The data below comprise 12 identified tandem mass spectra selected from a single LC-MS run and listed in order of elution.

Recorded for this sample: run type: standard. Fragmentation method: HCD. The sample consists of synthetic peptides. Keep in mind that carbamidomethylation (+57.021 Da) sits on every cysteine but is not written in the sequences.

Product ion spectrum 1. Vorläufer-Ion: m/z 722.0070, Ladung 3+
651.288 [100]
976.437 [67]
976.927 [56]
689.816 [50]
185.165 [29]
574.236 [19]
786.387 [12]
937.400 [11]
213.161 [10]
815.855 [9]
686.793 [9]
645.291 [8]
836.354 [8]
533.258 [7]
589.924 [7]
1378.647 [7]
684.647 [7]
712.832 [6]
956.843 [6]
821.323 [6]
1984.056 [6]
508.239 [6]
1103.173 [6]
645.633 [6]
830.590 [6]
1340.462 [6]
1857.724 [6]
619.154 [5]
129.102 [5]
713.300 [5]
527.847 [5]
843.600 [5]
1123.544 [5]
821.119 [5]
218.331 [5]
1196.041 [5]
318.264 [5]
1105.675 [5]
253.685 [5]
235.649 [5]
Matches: {"IVPSHHDPSEKTGENCQTK": "90%"}
Fragment annotation: 836.354 y7, 937.400 y8, 533.258 y9++, 1378.647 y12, 689.816 y12++, 815.855 y14++, 976.437 y17++, 651.288 y17+++, 213.161 b2, 786.387 b7, 129.102 y1-H2O, 185.165 a2, 574.236 internal PSHHD

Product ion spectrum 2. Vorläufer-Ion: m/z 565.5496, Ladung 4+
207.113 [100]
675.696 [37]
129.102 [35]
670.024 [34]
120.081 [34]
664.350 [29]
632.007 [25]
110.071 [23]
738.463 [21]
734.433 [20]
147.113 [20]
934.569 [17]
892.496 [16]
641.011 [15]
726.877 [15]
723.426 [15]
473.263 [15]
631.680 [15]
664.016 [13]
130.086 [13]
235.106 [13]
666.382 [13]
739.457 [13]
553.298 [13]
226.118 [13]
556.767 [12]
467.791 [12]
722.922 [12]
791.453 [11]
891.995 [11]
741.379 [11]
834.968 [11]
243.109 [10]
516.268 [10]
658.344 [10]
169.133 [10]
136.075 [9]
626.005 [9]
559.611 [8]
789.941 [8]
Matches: {"SFNQNSHLIIHQRIHTGEK": "90%"}
Fragment annotation: 147.113 y1, 553.298 y9++, 666.382 y11++, 722.922 y12++, 791.453 y13++, 834.968 y14++, 891.995 y15++, 675.696 y17+++, 235.106 b2, 129.102 y1-H2O, 130.086 y1-NH3, 207.113 a2, 243.109 internal NQ, 110.071 Imm-H, 120.081 Imm-F, 723.426 y12++ iso1, 892.496 y15++ iso1

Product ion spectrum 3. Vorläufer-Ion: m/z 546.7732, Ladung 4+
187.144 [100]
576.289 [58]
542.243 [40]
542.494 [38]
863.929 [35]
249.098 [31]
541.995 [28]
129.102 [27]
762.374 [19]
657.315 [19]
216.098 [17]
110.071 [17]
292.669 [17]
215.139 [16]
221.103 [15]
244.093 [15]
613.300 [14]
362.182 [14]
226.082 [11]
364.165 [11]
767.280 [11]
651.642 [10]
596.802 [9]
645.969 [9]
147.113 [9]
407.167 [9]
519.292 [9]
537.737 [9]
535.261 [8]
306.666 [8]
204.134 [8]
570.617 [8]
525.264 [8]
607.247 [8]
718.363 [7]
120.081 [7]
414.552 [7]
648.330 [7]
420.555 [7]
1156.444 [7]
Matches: {"TLNEPGHDKPFSVNETRDK": "90%"}
Fragment annotation: 147.113 y1, 519.292 y4, 648.330 y5, 762.374 y6, 596.802 y10++, 718.363 y12++, 863.929 y15++, 576.289 y15+++, 657.315 y17+++, 215.139 b2, 129.102 y1-H2O, 187.144 a2, 216.098 internal NE-CO, 226.082 internal NE-H2O, 244.093 internal NE, 407.167 internal PGHD, 535.261 internal PGHDK, 110.071 Imm-H, 120.081 Imm-F

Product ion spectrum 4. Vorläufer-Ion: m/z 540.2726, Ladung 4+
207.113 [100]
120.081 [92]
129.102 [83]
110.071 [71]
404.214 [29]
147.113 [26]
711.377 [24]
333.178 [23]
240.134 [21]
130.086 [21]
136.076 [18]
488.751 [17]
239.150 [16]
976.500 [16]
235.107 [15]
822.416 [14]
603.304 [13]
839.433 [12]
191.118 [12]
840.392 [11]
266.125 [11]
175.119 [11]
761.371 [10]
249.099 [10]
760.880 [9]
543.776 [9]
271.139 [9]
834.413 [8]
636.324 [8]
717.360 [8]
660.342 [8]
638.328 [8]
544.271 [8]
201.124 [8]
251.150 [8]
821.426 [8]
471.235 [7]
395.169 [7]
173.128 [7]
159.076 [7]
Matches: {"SFQKFSDLTQHQGIHAGEK": "99%"}
Fragment annotation: 147.113 y1, 333.178 y3, 404.214 y4, 271.139 y5++, 711.377 y7, 839.433 y8, 976.500 y9, 488.751 y9++, 603.304 y11++, 717.360 y13++, 760.880 y14++, 834.413 y15++, 235.107 b2, 638.328 b5, 840.392 b7, 129.102 y1-H2O, 130.086 y1-NH3, 821.426 y8-H2O, 822.416 y8-NH3, 543.776 y10-H2O++, 544.271 y10-NH3++, 207.113 a2, 251.150 internal IH, 266.125 internal QH, 395.169 internal HAGE, 110.071 Imm-H, 120.081 Imm-F

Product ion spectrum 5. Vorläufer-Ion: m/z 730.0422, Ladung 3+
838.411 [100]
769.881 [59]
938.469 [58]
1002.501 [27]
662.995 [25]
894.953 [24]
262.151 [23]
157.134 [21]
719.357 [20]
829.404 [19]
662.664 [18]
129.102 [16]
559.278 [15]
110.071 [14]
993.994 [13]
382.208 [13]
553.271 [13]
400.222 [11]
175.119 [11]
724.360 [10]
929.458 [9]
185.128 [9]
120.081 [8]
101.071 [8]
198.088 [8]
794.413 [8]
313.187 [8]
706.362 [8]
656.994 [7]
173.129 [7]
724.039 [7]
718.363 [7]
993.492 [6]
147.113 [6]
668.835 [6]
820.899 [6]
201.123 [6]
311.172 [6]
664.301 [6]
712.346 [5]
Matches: {"ALQSIHTTSTSQRLWSESR": "99%"}
Fragment annotation: 175.119 y1, 262.151 y2, 664.301 y5, 668.835 y11++, 719.357 y12++, 769.881 y13++, 838.411 y14++, 894.953 y15++, 938.469 y16++, 1002.501 y17++, 185.128 b2, 313.187 b3, 400.222 b4, 706.362 b13++, 829.404 y14-H2O++, 929.458 y16-H2O++, 993.492 y17-H2O++, 993.994 y17-NH3++, 382.208 b4-H2O, 157.134 a2, 724.039 p-H2O+++, 724.360 p-NH3+++, 173.129 internal SI-CO, 201.123 internal SI, 101.071 Imm-Q, 110.071 Imm-H

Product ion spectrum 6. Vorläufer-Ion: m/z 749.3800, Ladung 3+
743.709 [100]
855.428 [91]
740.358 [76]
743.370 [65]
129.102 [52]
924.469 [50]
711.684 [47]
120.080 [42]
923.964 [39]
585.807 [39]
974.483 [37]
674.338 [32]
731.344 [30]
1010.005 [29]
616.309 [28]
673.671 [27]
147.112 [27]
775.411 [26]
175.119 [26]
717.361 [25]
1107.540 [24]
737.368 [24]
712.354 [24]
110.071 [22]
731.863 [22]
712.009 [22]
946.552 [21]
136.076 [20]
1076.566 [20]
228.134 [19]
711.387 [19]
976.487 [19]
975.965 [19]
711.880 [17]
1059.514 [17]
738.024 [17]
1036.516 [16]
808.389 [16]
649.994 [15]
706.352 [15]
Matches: {"LNATHCQYNFPQVGRTALR": "90%"}
Fragment annotation: 175.119 y1, 711.387 y12++, 775.411 y13++, 855.428 y14++, 923.964 y15++, 974.483 y16++, 649.994 y16+++, 1010.005 y17++, 673.671 y17+++, 711.684 y18+++, 228.134 b2, 1036.516 b18++, 743.370 p-H2O+++, 743.709 p-NH3+++, 110.071 Imm-H, 120.080 Imm-F, 136.076 Imm-Y, 924.469 y15++ iso1

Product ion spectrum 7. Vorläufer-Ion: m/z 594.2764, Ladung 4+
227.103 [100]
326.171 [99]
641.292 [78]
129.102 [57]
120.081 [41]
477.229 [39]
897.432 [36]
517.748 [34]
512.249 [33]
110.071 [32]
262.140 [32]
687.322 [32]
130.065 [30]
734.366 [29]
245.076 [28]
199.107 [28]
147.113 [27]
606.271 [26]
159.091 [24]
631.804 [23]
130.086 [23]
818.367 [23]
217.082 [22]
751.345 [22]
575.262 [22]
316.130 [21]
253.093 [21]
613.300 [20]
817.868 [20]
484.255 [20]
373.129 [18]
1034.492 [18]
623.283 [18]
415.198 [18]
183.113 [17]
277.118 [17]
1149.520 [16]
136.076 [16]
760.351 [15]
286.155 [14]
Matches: {"PEVWEVDEQIDHYKESQDK": "99%"}
Fragment annotation: 147.113 y1, 262.140 y2, 477.229 y4, 606.271 y5, 734.366 y6, 897.432 y7, 1034.492 y8, 517.748 y8++, 1149.520 y9, 575.262 y9++, 631.804 y10++, 760.351 y12++, 817.868 y13++, 227.103 b2, 326.171 b3, 512.249 b4, 641.292 b5, 129.102 y1-H2O, 130.086 y1-NH3, 687.322 y11-NH3++, 751.345 y12-H2O++, 623.283 b5-H2O, 199.107 a2, 484.255 a4, 613.300 a5, 217.082 internal ES, 245.076 internal DE, 253.093 internal DH, 286.155 internal VW, 316.130 internal WE, 415.198 internal EVW, 110.071 Imm-H, 136.076 Imm-Y, 159.091 Imm-W, 818.367 y13++ iso1

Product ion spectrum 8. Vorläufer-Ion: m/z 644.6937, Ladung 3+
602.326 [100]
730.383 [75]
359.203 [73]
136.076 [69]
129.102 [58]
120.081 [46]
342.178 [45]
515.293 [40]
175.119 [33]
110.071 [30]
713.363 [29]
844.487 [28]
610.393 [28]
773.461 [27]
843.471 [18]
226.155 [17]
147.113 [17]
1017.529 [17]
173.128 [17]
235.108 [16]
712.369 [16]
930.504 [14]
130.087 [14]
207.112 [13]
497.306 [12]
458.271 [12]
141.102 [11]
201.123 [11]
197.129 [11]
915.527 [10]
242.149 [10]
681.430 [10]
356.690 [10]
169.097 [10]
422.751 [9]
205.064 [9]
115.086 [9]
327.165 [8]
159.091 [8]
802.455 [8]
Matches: {"APKSLIYAASSLQSGVPSR": "90%"}
Fragment annotation: 175.119 y1, 359.203 y3, 458.271 y4, 515.293 y5, 602.326 y6, 730.383 y7, 843.471 y8, 930.504 y9, 1017.529 y10, 169.097 b2, 497.306 b5, 610.393 b6, 773.461 b7, 844.487 b8, 422.751 b8++, 915.527 b9, 342.178 y3-NH3, 712.369 y7-H2O, 713.363 y7-NH3, 356.690 y7-H2O++, 141.102 a2, 173.128 internal SL-CO, 197.129 internal VP, 201.123 internal SL, 207.112 internal YA-CO, 226.155 internal PK, 235.108 internal YA, 242.149 internal LQ, 136.076 Imm-Y

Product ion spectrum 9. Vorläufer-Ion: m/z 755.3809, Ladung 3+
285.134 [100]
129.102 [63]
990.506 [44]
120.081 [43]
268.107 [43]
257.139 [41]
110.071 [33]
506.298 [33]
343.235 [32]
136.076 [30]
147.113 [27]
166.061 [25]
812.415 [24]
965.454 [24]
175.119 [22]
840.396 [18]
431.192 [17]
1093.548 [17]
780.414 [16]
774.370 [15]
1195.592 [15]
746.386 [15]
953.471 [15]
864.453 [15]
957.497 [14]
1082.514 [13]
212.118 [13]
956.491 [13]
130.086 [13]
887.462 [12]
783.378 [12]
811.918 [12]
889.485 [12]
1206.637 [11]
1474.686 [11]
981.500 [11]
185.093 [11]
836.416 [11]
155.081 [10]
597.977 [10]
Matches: {"FHPGFETLELKENTDYPVK": "90%"}
Fragment annotation: 147.113 y1, 343.235 y3, 506.298 y4, 836.416 y7, 965.454 y8, 1093.548 y9, 1206.637 y10, 990.506 y17++, 285.134 b2, 129.102 y1-H2O, 130.086 y1-NH3, 981.500 y17-H2O++, 257.139 a2, 155.081 internal PG, 431.192 internal PGFE, 110.071 Imm-H, 120.081 Imm-F, 136.076 Imm-Y

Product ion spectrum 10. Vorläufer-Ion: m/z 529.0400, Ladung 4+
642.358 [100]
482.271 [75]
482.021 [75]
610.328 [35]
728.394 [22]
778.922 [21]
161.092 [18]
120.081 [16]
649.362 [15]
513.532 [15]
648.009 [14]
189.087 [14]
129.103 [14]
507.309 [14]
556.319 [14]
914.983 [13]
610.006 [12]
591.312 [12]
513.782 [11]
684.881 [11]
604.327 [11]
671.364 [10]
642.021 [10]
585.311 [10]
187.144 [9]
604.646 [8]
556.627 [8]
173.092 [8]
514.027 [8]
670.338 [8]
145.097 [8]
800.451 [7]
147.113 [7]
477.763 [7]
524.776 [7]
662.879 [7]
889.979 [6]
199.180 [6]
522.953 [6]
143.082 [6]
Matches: {"TSPDISHQQAAALLRTYLK": "90%"}
Fragment annotation: 147.113 y1, 800.451 y14++, 610.006 y16+++, 642.358 y17+++, 482.021 y17++++, 671.364 y18+++, 189.087 b2, 129.103 y1-H2O, 161.092 a2, 482.271 y17++++ iso1

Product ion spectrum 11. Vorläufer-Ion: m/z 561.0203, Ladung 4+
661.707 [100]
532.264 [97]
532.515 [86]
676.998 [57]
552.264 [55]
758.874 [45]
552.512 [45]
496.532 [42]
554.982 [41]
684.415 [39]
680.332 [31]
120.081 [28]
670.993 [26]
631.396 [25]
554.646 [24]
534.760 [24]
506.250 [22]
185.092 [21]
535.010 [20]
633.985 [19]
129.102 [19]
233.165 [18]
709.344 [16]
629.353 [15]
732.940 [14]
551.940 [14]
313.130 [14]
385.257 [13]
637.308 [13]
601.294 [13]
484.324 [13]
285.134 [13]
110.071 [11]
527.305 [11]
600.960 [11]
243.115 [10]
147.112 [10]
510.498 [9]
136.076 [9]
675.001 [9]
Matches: {"DPEVFHPERFLDSSGYFAK": "90%"}
Fragment annotation: 147.112 y1, 758.874 y13++, 506.250 y13+++, 551.940 y14+++, 600.960 y15+++, 633.985 y16+++, 676.998 y17+++, 709.344 y18+++, 532.264 y18++++, 129.102 y1-H2O, 637.308 y11-NH3++, 185.092 a2, 110.071 Imm-H, 120.081 Imm-F, 136.076 Imm-Y, 532.515 y18++++ iso1, 601.294 y15+++ iso1

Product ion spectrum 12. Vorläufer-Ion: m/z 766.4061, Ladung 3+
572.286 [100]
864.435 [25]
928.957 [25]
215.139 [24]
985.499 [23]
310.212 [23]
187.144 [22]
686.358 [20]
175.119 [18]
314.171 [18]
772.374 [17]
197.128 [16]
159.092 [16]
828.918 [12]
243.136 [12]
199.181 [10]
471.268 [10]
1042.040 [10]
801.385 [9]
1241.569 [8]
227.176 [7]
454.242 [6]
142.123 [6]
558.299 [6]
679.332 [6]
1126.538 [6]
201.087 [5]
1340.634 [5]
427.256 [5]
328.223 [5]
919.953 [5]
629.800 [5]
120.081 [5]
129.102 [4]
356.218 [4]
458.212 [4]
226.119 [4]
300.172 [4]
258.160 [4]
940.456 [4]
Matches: {"LTILEALWVDWRDQSPQAR": "99%"}
Fragment annotation: 175.119 y1, 471.268 y4, 558.299 y5, 686.358 y6, 801.385 y7, 572.286 y9++, 629.800 y10++, 679.332 y11++, 772.374 y12++, 828.918 y13++, 864.435 y14++, 928.957 y15++, 985.499 y16++, 1042.040 y17++, 215.139 b2, 328.223 b3, 454.242 y4-NH3, 940.456 y8-NH3, 1126.538 y9-NH3, 1241.569 y10-NH3, 1340.634 y11-NH3, 919.953 y15-H2O++, 197.128 b2-H2O, 310.212 b3-H2O, 187.144 a2, 199.181 internal IL-CO, 201.087 internal EA, 226.119 internal PQ, 227.176 internal IL, 243.136 internal LE, 300.172 internal LW, 314.171 internal LEA, 356.218 internal ILE, 427.256 internal ILEA, 458.212 internal DWR, 159.092 Imm-W